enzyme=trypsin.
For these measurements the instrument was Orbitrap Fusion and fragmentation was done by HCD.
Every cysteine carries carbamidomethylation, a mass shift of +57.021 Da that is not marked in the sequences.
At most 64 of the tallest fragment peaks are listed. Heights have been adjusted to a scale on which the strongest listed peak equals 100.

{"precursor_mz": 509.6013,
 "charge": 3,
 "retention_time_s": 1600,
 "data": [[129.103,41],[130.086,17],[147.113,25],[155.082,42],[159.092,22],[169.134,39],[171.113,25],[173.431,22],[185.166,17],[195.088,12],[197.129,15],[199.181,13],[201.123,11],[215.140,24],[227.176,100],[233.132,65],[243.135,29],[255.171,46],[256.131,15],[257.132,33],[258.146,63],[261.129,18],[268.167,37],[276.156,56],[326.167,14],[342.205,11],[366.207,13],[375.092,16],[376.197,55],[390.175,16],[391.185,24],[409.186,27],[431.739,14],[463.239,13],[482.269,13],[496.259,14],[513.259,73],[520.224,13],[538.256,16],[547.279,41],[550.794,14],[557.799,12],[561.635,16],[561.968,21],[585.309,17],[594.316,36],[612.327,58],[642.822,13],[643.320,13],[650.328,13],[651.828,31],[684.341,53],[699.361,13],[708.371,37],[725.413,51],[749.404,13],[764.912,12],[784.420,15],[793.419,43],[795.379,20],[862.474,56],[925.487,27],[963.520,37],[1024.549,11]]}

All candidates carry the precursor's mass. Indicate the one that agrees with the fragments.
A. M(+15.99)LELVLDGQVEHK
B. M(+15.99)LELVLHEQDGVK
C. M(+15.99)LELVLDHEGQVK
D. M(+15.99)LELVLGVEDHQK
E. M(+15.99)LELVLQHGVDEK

(E)
Matched b and y ions per candidate: 6 for A, 6 for B, 6 for C, 6 for D and 10 for E.

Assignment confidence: 99%
Peak identities: 129.103 y(1)-H2O; 130.086 y(1)-NH3; 147.113 y(1); 197.129 b(2)-CH4SO; 233.132 a(2); 258.146 y(2)-H2O; 261.129 b(2); 276.156 y(2); 342.205 int(ELV); 390.175 b(3); 391.185 y(3); 409.186 int(HGVD); 463.239 y(8) 2+; 547.279 y(5); 684.341 y(6); 795.379 y(7)-NH3; 925.487 y(8); 963.520 b(8)-NH3; 1024.549 y(9)